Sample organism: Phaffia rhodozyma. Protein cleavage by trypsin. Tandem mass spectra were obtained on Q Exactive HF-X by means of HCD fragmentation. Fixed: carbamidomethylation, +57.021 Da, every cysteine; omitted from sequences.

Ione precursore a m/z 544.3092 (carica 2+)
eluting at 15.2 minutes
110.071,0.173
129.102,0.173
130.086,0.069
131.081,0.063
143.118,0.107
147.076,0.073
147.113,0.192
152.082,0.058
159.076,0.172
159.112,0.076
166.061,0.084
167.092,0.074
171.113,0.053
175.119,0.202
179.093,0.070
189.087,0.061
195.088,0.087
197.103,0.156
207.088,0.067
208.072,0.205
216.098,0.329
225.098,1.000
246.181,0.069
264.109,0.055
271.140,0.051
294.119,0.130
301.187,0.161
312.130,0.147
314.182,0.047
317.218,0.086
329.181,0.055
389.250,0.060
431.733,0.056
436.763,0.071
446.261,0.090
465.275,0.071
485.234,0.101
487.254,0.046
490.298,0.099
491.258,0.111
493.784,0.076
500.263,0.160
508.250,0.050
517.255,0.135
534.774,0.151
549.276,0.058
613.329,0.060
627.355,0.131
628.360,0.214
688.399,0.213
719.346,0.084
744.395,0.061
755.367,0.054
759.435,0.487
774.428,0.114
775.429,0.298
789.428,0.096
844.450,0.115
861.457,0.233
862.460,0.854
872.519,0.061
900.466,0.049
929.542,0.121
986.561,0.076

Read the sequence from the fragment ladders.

The precursor ion (m/z 544.3092, charge 2+) has a neutral mass of 1086.604 Da.

Reading from the C-terminal end, the y series starts at water plus a proton (19.018):
y1 147.113: +128.095 = K
y2 246.181: +99.068 = V
y3 317.218: +71.037 = A
y4 446.261: +129.043 = E
y(n) 688.399: +242.138 = a gap (could be E + L/I, or K + N, in either order)
y(n) 759.435: +71.036 = A
y(n) 872.519: +113.084 = L/I
y(n) 929.542: +57.023 = G
y(n) 986.561: +57.019 = G
From the last y ion up to MH+: 101.05 = T

b series, reading in from the N-terminus, initial value a proton (1.007):
b2 159.076: +158.069 = a gap (could be A + S, or G + T, in either order)
b3 216.098: +57.022 = G
b4 329.181: +113.083 = L/I

Together the steps give TGGLA<242.138>EAVK, with each open stretch written as its mass. Read L as L or I.

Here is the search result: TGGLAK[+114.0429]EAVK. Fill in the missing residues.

242.138 = K[+114.0429] (calculated 242.138)
The peptide's calculated mass is 1086.603 Da.

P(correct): 0.99
Fragment matches: 129.102: y1-H2O | 130.086: y1-NH3 | 131.081: a2 | 147.113: y1 | 159.076: b2 | 216.098: b3 | 246.181: y2 | 301.187: a4 | 317.218: y3 | 329.181: b4 | 436.763: y7++ | 446.261: y4 | 465.275: y8++ | 493.784: y9++ | 688.399: y5 | 759.435: y6 | 872.519: y7 | 929.542: y8 | 986.561: y9